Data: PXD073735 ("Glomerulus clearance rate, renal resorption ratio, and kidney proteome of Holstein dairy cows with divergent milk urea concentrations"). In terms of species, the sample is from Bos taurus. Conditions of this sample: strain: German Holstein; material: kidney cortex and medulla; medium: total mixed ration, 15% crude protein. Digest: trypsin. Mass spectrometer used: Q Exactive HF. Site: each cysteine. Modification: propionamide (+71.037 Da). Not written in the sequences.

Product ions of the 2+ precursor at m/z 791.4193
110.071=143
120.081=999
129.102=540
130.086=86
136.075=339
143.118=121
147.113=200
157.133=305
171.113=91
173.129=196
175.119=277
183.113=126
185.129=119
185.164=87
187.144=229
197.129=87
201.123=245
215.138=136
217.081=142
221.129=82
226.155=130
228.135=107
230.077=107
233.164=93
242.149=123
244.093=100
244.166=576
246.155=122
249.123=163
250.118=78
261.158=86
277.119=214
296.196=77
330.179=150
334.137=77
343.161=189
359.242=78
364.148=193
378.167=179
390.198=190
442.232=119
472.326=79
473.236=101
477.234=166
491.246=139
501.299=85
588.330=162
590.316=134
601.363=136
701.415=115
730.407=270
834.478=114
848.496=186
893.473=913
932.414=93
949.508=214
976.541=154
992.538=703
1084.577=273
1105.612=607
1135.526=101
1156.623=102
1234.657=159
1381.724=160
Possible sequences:
* TDFLGVDFALTVAGR, highly likely
Molecular formula: C72H112N18O22 | Monoisotopic mass: 1580.8199 Da | Neutral mass: 1580.824 Da
Peak annotations:
ion	m/z
imm F	120.081
y1	175.119
b2	217.081
internal-VAG	228.135
internal-DFA	334.137
b3	364.148
b4	477.234
y8	834.478
y9	949.508